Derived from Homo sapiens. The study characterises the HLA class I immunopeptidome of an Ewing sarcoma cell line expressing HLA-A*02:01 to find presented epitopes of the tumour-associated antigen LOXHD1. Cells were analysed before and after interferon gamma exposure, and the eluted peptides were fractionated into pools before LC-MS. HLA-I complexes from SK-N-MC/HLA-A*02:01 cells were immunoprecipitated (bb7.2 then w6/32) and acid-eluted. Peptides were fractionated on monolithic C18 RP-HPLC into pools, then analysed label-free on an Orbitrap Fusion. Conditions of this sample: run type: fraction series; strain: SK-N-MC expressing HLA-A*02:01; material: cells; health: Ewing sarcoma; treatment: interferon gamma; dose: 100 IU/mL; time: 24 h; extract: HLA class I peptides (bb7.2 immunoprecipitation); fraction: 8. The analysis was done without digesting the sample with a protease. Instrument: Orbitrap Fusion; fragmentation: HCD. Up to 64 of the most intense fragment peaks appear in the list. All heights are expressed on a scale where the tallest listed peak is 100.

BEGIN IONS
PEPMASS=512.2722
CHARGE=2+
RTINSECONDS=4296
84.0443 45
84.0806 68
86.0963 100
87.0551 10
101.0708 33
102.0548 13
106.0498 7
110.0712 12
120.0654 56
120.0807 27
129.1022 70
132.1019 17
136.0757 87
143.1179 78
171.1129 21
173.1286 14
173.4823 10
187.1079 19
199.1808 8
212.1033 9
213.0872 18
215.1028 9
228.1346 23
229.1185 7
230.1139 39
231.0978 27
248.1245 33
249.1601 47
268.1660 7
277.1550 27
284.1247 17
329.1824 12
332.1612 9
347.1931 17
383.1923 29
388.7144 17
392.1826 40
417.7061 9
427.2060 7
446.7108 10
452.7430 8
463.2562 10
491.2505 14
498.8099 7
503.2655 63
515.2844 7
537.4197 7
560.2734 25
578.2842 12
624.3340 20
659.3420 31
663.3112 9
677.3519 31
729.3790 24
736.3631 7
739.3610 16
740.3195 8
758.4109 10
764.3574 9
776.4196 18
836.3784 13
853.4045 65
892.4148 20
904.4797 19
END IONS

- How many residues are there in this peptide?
  Length: 9 residues.

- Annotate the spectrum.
  y1	120.0654
y2	248.1245
y3	347.1931
b2	277.1550
b3	392.1826
b4	491.2505
b5	578.2842
b6	677.3519
b7	776.4196
b8	904.4797
y1-H2O	102.0548
y2-H2O	230.1139
y2-NH3	231.0978
y3-H2O	329.1824
y5-H2O	515.2844
y7-H2O	729.3790
b5-H2O	560.2734
b6-H2O	659.3420
b7-H2O	758.4109
a2	249.1601
a4	463.2562
parent-H2O++	503.2655
VS internal	187.1079
DV internal	215.1028
VQ internal	228.1346
LD internal	229.1185
imm Q-NH3	84.0443
imm L/I	86.0963
imm Q	101.0708
imm Y	136.0757

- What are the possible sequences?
  YLDVSVVQT [confident, 99%]

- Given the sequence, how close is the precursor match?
  The calculated m/z comes out at 512.2715, for an error of +1.4 ppm.

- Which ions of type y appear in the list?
  y1, y2 and y3.